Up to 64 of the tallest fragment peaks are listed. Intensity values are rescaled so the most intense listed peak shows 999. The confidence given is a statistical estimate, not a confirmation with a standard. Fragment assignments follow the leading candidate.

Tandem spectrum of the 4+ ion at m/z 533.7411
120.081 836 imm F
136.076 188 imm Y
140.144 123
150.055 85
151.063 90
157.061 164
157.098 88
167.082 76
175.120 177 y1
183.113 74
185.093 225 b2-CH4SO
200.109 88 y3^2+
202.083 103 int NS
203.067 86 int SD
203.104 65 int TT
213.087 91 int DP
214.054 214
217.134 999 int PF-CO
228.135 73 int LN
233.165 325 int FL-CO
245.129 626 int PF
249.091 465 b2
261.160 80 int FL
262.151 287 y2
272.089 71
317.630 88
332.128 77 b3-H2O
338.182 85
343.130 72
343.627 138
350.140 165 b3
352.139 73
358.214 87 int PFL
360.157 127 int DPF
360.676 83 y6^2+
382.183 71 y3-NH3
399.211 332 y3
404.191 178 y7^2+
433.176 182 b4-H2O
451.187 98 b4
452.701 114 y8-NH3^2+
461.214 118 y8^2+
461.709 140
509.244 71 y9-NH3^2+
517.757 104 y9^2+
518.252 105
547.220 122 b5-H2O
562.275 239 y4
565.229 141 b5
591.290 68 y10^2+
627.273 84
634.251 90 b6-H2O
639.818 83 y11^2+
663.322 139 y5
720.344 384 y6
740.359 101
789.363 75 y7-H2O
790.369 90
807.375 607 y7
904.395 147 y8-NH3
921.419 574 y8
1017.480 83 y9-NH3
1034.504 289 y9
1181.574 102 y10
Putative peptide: TM[+15.9949]TTNSSDPFLNSGTYHSR
How sure: 99%
Modified residues: oxidation on M2; Precursor mass error: +3.6 ppm; Matched intensity: 83%; From protein: Transcriptional coactivator YAP1 (YAP1, P46937); Protein's organism: Homo sapiens; Precursor neutral mass: 2130.935 Da; Order not shown by the fragments: T1-M2, S6-D8

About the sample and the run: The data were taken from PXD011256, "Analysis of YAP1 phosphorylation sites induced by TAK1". Source organism: Homo sapiens. Protein cleavage by trypsin. Recorded with HCD fragmentation (instrument: LTQ Orbitrap Elite).